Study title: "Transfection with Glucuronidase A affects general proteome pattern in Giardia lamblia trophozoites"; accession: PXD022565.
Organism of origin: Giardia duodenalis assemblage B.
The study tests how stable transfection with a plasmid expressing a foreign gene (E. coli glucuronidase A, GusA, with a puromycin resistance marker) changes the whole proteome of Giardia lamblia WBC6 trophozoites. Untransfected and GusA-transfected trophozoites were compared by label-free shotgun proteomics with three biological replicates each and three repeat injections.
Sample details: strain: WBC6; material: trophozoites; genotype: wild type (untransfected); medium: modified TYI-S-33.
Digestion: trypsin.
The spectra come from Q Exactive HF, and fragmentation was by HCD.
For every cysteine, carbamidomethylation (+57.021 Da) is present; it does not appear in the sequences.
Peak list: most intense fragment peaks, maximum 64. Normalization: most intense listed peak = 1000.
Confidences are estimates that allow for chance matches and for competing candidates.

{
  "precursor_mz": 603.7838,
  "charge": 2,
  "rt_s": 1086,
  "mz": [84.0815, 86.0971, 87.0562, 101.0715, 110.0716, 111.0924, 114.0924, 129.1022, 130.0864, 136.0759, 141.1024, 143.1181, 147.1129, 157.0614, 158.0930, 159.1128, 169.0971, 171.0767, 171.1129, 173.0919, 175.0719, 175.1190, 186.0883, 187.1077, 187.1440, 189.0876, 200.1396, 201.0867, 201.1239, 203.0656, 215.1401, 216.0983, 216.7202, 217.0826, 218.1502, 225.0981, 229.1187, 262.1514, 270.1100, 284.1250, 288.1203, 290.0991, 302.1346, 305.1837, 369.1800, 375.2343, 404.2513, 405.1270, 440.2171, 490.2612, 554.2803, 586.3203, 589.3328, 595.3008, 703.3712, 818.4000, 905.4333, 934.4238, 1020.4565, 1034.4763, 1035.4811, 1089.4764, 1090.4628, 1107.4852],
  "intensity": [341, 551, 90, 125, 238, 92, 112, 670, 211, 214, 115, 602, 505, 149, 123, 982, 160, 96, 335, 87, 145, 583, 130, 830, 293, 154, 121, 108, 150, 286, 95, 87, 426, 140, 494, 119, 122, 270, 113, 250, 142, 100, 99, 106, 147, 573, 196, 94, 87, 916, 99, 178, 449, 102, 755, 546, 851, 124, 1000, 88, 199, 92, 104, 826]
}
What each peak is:
1020.4565	y9
159.1128	a2
490.2612	y4
905.4333	y8
187.1077	b2
1107.4852	y10
703.3712	y6
175.1190	y1
375.2343	y3
86.0971	imm(L/I)
818.4000	y7
589.3328	y5
203.0656	internal SD
262.1514	y2
284.1250	b3-H2O
169.0971	b2-H2O
201.1239	internal LS
175.0719	internal SD-CO
158.0930	y1-NH3
229.1187	internal DL
1090.4628	y10-NH3
290.0991	internal SDS
302.1346	b3
405.1270	internal SDSD
1089.4764	y10-H2O
87.0562	imm(N)
Putative peptide: VSDSDNVDLSR (secure, 99%)
Modifications: none | Molecular formula: C47H79N15O22 | Theoretical neutral mass: 1205.5524 Da | Precursor error: +0.5 ppm | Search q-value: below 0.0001